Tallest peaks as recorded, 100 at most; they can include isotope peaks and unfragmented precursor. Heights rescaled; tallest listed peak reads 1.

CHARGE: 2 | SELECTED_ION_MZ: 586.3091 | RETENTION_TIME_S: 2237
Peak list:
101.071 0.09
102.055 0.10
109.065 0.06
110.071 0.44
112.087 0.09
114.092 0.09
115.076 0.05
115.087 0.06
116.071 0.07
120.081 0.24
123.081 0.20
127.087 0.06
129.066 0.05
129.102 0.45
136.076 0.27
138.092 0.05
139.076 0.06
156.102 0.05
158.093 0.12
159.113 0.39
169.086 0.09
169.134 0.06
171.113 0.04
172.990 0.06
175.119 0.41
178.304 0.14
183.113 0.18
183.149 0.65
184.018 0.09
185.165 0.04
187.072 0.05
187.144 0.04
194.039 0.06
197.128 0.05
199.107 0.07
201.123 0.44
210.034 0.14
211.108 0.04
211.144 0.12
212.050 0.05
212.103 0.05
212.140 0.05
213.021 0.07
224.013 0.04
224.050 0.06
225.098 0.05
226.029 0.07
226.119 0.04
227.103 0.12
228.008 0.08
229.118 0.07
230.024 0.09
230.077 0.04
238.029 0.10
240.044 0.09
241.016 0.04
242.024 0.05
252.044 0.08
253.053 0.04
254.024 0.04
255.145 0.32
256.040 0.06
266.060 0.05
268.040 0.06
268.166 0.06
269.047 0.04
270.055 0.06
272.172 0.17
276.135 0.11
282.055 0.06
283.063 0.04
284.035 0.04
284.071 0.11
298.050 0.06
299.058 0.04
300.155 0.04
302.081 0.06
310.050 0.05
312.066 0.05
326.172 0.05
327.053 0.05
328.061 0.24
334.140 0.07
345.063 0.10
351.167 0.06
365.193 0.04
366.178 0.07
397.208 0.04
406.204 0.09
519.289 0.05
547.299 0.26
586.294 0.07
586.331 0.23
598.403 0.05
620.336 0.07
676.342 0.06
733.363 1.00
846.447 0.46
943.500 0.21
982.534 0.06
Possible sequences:
1. EVPIGEFQPR	99%
PTMs: none | Elemental formula: C53H82N14O16 | Monoisotopic mass: 1170.6033 Da | Matched intensity: 37% | Bond coverage: 7 of 9 | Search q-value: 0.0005 | From protein: Epidermal cell surface receptor (O3P69_006595, A0AAW0U3A4) | Taxon: Scylla paramamosain | Precursor neutral mass: 1170.604 Da | Stretches of unproven order: E1-V2, F7-Q8
Assignments:
mz,ion
101.071,immonium Q
102.055,a1
112.087,immonium R-NH3
120.081,immonium F
158.093,y1-NH3
175.119,y1
201.123,a2
211.108,b2-H2O
229.118,b2
255.145,y2-NH3
268.166,internal PIG
272.172,y2
300.155,internal IGE
326.172,b3
334.140,internal GEF
397.208,internal PIGE
547.299,y4
676.342,y5
733.363,y6
846.447,y7
943.500,y8

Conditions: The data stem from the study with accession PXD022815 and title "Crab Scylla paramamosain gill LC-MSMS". The sample was taken from Scylla paramamosain. Digestion: trypsin. Instrument: Orbitrap Fusion Lumos, HCD.